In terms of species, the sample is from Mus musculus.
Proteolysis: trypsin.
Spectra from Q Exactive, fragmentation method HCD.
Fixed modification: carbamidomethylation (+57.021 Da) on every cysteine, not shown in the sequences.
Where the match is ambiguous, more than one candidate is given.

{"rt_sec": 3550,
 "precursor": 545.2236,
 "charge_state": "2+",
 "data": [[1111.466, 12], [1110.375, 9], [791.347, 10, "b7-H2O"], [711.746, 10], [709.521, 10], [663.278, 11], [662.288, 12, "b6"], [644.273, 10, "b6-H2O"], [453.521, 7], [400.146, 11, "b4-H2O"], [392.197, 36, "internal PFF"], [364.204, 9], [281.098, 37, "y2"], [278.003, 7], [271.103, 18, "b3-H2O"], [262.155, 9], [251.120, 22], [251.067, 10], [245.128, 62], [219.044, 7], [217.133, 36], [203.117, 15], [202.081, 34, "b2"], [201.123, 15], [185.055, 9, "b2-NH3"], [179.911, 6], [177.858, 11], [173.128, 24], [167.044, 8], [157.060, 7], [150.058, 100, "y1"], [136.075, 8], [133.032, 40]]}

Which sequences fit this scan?
SNSEPFFMM [almost certain, 99%]

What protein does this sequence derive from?
N-acetylglucosamine-6-sulfatase (Gns, Q8BFR4), residues 212 to 220.

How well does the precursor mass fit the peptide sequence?
Theory gives m/z 545.2226; the error is then +1.8 ppm.